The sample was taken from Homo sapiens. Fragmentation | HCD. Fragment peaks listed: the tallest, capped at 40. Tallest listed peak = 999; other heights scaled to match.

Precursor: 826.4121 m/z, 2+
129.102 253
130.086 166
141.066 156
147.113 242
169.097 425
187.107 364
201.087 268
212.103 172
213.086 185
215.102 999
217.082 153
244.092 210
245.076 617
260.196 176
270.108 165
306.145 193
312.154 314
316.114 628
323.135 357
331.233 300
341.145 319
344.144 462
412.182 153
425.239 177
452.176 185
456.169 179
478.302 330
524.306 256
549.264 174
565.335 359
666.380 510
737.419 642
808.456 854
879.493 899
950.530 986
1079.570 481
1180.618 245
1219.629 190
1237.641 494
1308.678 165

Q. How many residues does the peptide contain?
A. Length: 17 residues.

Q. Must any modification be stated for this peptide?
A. No modification to report.

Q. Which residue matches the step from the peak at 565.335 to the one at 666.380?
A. Gap of 101.045 observed, consistent with residue mass 101.048 for threonine (T).

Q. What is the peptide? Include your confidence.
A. VDEAGTEAAAATSFAIK - near certain

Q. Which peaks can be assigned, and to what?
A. 129.102 is y1-H2O | 130.086 is y1-NH3 | 147.113 is y1 | 187.107 is a2 | 201.087 is internal EA | 215.102 is b2 | 217.082 is internal DE-CO | 245.076 is internal DE | 260.196 is y2 | 306.145 is internal SFA | 316.114 is internal DEA | 331.233 is y3 | 344.144 is b3 | 478.302 is y4 | 565.335 is y5 | 666.380 is y6 | 737.419 is y7 | 808.456 is y8 | 879.493 is y9 | 950.530 is y10 | 1079.570 is y11 | 1180.618 is y12 | 1219.629 is y13-H2O | 1237.641 is y13 | 1308.678 is y14

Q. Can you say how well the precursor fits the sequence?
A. Taking 826.4123 as the calculated m/z, the error equals -0.3 ppm.

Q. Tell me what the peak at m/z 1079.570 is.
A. m/z: 1079.570 | Ion: y11 | Description: the last 11 residues (EAAAATSFAIK), charge 1+

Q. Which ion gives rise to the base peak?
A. m/z 215.102 represents b2, namely the first 2 residues (VD), charge 1+.

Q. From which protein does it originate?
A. Kallistatin (SERPINA4, P29622), residues 370 to 386.